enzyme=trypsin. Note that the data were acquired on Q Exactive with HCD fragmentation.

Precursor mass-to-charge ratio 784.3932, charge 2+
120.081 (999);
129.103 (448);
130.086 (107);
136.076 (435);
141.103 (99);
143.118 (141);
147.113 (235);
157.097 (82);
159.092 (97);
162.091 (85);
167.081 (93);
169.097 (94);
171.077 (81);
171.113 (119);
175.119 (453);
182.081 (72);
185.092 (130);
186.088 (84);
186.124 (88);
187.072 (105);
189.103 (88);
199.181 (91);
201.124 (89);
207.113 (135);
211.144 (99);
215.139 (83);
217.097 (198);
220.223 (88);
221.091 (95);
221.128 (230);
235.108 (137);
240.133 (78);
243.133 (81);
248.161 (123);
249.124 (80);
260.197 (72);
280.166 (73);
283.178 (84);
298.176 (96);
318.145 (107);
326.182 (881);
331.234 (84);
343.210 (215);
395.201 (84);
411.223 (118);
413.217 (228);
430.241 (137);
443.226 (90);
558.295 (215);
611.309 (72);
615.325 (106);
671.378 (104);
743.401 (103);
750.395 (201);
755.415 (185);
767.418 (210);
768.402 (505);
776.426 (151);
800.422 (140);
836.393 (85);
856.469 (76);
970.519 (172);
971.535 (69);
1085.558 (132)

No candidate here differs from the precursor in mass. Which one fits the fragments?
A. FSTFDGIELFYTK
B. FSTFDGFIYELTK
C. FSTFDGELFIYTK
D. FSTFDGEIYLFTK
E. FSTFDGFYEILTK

The answer is A.

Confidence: 90%
What each peak is: 120.081 = Imm-F; 129.103 = y1-H2O; 130.086 = y1-NH3; 136.076 = Imm-Y; 147.113 = y1; 207.113 = a2; 217.097 = b2-H2O; 235.108 = b2; 248.161 = y2; 318.145 = b3-H2O; 411.223 = y3; 558.295 = y4; 671.378 = y5; 800.422 = y6; 970.519 = y8; 1085.558 = y9